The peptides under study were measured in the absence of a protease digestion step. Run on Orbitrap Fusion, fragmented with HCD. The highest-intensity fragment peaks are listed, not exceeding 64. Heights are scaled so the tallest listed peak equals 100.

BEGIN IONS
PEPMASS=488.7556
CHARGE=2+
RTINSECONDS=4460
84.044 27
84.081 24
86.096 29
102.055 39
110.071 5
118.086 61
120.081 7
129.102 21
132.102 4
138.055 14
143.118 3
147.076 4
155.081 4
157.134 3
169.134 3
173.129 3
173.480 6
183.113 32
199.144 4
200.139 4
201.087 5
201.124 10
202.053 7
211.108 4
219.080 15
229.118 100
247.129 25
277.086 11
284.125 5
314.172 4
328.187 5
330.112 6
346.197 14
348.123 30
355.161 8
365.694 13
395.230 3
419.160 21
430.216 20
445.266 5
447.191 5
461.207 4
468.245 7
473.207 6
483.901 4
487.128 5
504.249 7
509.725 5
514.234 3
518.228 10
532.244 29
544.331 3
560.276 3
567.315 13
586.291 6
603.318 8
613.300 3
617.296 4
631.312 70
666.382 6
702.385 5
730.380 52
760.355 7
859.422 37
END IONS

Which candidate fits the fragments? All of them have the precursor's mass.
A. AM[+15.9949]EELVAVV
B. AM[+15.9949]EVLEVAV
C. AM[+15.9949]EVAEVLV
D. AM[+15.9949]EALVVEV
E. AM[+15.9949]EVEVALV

Chosen: D (AM[+15.9949]EALVVEV).

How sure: 0.99
Interpreted peaks:
  118.086 y1+
  247.129 y2+
  346.197 y3+
  445.266 y4+
  219.080 b2+
  348.123 b3+
  419.160 b4+
  532.244 b5+
  631.312 b6+
  730.380 b7+
  859.422 b8+
  229.118 y2-H2O+
  328.187 y3-H2O+
  155.081 b2-CH4SO+
  284.125 b3-CH4SO+
  330.112 b3-H2O+
  355.161 b4-CH4SO+
  468.245 b5-CH4SO+
  514.234 b5-H2O+
  567.315 b6-CH4SO+
  613.300 b6-H2O+
  666.382 b7-CH4SO+
  504.249 a5+
  603.318 a6+
  702.385 a7+
  199.144 VV internal
  201.087 EA internal
  277.086 M[+15.9949]E internal
  314.172 EAL internal
  461.207 M[+15.9949]EAL internal
  84.044 immonium E-H2O
  86.096 immonium L/I
  102.055 immonium E